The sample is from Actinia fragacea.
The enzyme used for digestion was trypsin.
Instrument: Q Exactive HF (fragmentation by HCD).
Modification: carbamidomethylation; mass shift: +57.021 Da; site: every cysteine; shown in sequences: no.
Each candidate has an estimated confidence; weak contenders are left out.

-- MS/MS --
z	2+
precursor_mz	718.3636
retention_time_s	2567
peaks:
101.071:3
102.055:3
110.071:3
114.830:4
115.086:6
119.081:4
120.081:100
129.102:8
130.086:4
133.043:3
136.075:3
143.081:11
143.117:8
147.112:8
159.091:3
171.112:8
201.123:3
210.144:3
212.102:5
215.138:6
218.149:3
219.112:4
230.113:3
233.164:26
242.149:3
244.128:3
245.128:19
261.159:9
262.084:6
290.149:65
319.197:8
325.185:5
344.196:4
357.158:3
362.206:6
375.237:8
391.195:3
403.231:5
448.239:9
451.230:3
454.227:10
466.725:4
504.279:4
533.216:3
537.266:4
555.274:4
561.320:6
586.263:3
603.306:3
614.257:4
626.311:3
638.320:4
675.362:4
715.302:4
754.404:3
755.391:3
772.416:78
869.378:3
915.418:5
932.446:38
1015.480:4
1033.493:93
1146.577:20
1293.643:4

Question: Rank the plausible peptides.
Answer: AAFITCPNLETAK
Confidence in the match: 0.99

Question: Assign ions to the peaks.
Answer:
102.055	imm. E
115.086	a2
120.081	imm. F
129.102	y1-H2O
130.086	y1-NH3
133.043	imm. C(cam)
143.081	b2
147.112	y1
201.123	y2-NH3
212.102	int(PN)
215.138	int(IT)
218.149	y2
219.112	int(AF)
233.164	int(FI-CO)
261.159	int(FI)
262.084	int(TC)
290.149	b3
319.197	y3
325.185	int(PNL)
344.196	int(FIT-H2O)
362.206	int(FIT)
375.237	a4
403.231	b4
448.239	y4
454.227	int(PNLE)
466.725	y8^2
504.279	b5
555.274	int(PNLET)
561.320	y5
626.311	int(PNLETA)
638.320	y11-H2O^2
675.362	y6
754.404	y7-H2O
755.391	y7-NH3
772.416	y7
915.418	y8-NH3
932.446	y8
1015.480	y9-H2O
1033.493	y9
1146.577	y10
1293.643	y11

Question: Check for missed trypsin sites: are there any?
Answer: No, none.

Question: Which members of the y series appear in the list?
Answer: y1, y2, y3, y4, y5, y6, y7, y8, y9, y10 and y11.

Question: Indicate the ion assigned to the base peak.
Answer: It is imm. F at m/z 120.081: the immonium ion of phenylalanine.